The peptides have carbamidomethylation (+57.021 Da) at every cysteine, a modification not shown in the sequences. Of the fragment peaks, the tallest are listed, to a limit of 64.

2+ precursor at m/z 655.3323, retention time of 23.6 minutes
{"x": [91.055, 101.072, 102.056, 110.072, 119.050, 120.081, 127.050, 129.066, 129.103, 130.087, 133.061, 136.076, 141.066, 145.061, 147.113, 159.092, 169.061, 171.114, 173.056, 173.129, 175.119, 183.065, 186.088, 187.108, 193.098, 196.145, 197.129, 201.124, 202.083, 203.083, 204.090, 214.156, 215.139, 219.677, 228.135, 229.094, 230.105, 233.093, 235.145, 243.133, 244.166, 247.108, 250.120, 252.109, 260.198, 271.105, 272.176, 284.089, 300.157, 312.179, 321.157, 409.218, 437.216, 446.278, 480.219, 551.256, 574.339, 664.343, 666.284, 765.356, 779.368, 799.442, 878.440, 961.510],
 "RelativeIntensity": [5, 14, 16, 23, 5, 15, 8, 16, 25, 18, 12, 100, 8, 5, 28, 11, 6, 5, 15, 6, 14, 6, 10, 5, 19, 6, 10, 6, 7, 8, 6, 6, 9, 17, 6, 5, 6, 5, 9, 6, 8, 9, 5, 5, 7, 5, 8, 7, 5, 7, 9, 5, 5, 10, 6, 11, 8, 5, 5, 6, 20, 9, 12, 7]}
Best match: AGGYSNSVQWIK, 0.99
Modified residues: none
Elemental formula: C59H88N16O18
Explained intensity: 37%
Bonds covered: 7 of 11
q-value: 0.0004
Source protein: Uncharacterized protein YOL098C (YOL098C, Q12496)
Protein's organism: Saccharomyces cerevisiae
Observed mass: 1308.650 Da
Stretches of unproven order: A1-G2, S5-V8
Fragment assignments:
101.072  a2
129.066  b2
129.103  y1-H2O
130.087  y1-NH3
136.076  imm(Y)
147.113  y1
159.092  imm(W)
186.088  b3
260.198  y2
446.278  y3
574.339  y4
961.510  y8

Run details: Sample: Saccharomyces cerevisiae. Sample conditions: strain: BY4741; material: anti-HA immunoprecipitate of cell lysate; genotype: rub1 deletion expressing HA-tagged P. falciparum NEDD8; treatment: anti-HA immunoprecipitation; medium: YPD; extract: in-gel tryptic digest. Digest: trypsin. The measurements used Q Exactive HF as the mass spectrometer and HCD for fragmentation.